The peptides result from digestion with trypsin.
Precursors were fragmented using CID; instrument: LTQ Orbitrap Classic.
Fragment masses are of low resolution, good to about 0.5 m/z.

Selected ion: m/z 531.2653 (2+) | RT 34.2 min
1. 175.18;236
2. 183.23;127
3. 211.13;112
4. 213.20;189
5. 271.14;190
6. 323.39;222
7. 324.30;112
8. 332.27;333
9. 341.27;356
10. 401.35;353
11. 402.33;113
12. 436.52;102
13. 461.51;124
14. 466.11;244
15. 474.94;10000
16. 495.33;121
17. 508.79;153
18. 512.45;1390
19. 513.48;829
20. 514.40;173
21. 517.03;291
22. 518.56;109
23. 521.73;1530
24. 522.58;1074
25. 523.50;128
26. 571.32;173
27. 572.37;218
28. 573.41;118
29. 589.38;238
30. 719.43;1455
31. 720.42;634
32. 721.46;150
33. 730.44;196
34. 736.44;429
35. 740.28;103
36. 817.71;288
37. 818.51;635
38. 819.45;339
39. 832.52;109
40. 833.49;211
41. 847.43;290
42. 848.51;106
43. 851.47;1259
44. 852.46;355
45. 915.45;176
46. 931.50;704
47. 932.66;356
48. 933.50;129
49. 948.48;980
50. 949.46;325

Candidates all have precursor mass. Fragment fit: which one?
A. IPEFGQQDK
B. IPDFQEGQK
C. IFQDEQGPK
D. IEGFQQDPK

B, namely IPDFQEGQK. Ion types: b and y; matched: 6 for A, 10 for B, 5 for C and 5 for D.

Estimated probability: 0.99
Peak assignments:
332.27  y3
474.94  y8^2+
572.37  y5-NH3
589.38  y5
719.43  y6-NH3
720.42  y6-NH3 13C
730.44  b6
736.44  y6
833.49  y7-H2O
851.47  y7
852.46  y7 13C
915.45  b8
931.50  y8-NH3
932.66  y8-NH3 13C
948.48  y8
949.46  y8 13C